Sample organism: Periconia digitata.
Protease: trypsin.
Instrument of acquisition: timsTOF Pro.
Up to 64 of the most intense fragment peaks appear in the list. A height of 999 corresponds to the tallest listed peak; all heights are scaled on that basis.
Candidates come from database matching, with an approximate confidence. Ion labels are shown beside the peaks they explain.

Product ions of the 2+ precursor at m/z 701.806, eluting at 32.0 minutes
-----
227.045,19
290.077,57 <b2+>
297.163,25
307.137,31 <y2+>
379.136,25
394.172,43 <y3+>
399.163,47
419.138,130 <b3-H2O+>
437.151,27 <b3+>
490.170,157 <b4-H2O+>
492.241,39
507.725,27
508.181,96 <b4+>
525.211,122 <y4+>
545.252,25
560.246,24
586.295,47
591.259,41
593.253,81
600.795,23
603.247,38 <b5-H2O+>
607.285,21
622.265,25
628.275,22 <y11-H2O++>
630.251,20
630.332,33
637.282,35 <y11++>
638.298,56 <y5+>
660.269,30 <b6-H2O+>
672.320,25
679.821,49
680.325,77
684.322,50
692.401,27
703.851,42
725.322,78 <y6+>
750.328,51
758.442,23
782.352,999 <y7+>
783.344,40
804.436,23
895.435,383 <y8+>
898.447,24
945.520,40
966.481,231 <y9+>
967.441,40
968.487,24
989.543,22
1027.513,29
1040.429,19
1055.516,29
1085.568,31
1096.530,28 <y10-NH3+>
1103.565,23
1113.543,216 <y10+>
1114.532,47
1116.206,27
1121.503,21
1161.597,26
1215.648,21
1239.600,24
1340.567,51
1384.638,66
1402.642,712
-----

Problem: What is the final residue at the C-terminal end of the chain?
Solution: K, lysine.

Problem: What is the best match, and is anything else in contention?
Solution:
1. EC(cam)FAIGSLMSC(cam)K (99%)

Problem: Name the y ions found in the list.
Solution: y2, y3, y4, y5, y6, y7, y8, y9, y10 and y11.

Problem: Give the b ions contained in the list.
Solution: b2, b3 and b4.

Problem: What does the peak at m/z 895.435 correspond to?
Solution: The peak at m/z 895.435 is the ion y8+, which here means the last 8 residues (IGSLMSCK), charge 1+.

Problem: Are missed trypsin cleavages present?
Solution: None present.